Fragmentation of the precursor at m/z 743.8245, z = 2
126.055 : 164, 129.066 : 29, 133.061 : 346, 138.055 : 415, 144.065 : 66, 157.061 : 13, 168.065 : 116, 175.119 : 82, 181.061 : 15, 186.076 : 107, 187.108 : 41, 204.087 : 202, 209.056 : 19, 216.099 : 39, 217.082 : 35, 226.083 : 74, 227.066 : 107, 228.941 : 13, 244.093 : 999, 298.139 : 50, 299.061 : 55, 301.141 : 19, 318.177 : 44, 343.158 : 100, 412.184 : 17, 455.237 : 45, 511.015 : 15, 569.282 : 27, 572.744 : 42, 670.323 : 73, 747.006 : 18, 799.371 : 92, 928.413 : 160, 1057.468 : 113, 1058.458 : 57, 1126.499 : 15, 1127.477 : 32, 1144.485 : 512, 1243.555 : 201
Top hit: DQVSEEETNHE[Methyl]R
Probability correct: 0.90
Calculated mass: 1485.6332 Da | Error: +0.9 ppm | Matched intensity: 59% | Bond coverage: 9 of 11 | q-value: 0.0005 | Protein match: Elongation factor Ts (tsf, P80700) | Taxon: Bacillus subtilis | Observed mass: 1485.634 Da | Order not fixed by the main ion series: D1-Q2, S4-E5
Peak annotations: y1 at 175.119, internal-VS at 187.108, a2 at 216.099, internal-SE at 217.082, b2-H2O at 226.083, b2-NH3 at 227.066, b2 at 244.093, y2 at 318.177, b3 at 343.158, b4-H2O at 412.184, y3 at 455.237, y4 at 569.282, y9^2 at 572.744, y5 at 670.323, y6 at 799.371, y7 at 928.413, y9 at 1144.485, y10 at 1243.555

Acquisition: Source species: Bacillus subtilis subsp. subtilis str. 168. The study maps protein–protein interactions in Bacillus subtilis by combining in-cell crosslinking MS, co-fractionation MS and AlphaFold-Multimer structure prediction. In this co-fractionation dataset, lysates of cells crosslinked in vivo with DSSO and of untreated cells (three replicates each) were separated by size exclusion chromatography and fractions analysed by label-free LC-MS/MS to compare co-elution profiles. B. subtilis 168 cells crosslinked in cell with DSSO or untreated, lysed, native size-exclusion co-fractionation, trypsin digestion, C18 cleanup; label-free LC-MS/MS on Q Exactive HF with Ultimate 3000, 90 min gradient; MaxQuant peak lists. The sample: strain: 168. Enzymatic digestion was performed using trypsin.